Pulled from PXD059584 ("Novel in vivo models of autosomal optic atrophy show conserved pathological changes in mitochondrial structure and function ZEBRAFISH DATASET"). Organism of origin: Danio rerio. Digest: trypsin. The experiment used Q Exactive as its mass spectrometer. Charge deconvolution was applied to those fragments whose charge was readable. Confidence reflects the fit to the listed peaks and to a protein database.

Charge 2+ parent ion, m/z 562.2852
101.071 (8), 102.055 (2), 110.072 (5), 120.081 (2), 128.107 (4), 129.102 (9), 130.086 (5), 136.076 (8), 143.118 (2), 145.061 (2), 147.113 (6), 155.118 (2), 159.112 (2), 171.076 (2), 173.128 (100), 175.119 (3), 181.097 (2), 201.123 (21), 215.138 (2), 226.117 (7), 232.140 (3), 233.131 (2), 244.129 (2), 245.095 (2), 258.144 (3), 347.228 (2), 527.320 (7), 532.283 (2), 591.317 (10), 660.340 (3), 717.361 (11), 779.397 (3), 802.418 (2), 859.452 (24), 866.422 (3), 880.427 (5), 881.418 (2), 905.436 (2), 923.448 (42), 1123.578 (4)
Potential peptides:
#1 TVGSSTPM[+15.9949]SLK (confidence 0.99)
Calculated monoisotopic mass: 1122.5591 Da
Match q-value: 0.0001
Protein: Uncharacterized protein prr36b (prr36b, A0AC58J0A9)
Residues: 385-395
Organism: Danio rerio
Precursor neutral mass: 1122.556 Da
Residues the ladder does not order: T1-V2, S5-T6, P7-M8, S9-L10
Labelled peaks: 147.113 is y1 | 347.228 is y3 | 591.317 is y5 | 779.397 is y7 | 866.422 is y8 | 923.448 is y9 | 201.123 is b2 | 258.144 is b3 | 129.102 is y1-H2O | 130.086 is y1-NH3 | 527.320 is y5-CH4SO | 859.452 is y9-CH4SO | 905.436 is y9-H2O | 173.128 is a2 | 145.061 is int. GS | 226.117 is int. VGS-H2O | 244.129 is int. VGS | 245.095 is int. PM[+15.9949]